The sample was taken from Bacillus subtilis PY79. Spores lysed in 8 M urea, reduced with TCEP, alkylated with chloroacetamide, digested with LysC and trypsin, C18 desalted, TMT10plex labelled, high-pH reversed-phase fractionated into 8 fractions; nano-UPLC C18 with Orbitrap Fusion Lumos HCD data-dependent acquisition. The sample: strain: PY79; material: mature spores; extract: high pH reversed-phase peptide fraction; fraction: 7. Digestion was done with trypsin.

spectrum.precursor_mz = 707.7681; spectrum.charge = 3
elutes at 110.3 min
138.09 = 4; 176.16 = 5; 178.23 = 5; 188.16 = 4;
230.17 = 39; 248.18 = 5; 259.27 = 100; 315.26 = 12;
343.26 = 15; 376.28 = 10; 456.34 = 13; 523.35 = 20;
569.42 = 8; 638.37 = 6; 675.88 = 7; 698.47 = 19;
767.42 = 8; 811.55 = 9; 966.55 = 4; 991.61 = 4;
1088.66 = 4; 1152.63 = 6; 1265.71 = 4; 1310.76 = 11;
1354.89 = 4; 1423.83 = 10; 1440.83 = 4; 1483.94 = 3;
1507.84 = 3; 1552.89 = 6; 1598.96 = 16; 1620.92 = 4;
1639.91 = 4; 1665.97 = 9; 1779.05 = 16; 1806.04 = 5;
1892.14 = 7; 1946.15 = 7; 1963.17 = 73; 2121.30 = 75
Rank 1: [+229.1629]-ILLEIWK[+229.1629]EDFK[+229.1629] (near certain, 99%)
Modifications: a TMT 6/10/11-plex tag on the N-terminus, a TMT 6/10/11-plex tag on K7 and a TMT 6/10/11-plex tag on K11
Calculated monoisotopic mass: 2120.2854 Da
Error: -1.4 ppm
Intensity explained: 54%
Bond coverage: 9 of 10
Protein: Uncharacterized protein YrhO (yrhO, O05405)
Protein positions: 134-144
Organism: Bacillus subtilis
Precursor neutral mass: 2120.282 Da
Residues the ladder does not order: W6-K7
Interpreted peaks: 2121.30 is prec, 230.17 is tag ion, 523.35 is y2, 698.47 is b4, 1779.05 is y10, 1598.96 is b9, 343.26 is b1, 456.34 is b2, 315.26 is a1, 1310.76 is y6, 1423.83 is y7, 376.28 is y1, 1665.97 is y9, 811.55 is b5, 767.42 is y4, 569.42 is b3, 1552.89 is y8, 638.37 is y3, 1354.89 is b7, 1483.94 is b8